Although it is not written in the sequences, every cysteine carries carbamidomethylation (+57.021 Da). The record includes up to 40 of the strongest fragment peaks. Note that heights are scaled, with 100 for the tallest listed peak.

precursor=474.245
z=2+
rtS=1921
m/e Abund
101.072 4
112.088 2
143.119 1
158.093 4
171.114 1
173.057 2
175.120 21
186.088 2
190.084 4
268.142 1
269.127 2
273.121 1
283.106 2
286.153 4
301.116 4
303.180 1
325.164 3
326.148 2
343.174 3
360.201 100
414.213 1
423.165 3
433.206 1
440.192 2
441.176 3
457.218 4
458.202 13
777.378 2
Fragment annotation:
112.088 → Imm-R-NH3
143.119 → a2
158.093 → y1-NH3
171.114 → b2
175.120 → y1
777.378 → y7
Suggested sequence: VAADISESR (prob. 0.90)
PTMs: none; Cleavages seen: 2 of 8; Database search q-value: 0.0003; Measured neutral mass: 946.475 Da; Order not fixed by the main ion series: V1-A2, A3-S8

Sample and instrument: The sample is from Bombyx mori. Recorded for this sample: material: whole animal; time: egg, freshly laid (white); stage: egg. Proteins were subjected to digestion with trypsin. The instrument in this experiment was Orbitrap Exploris 480; ions were fragmented by HCD.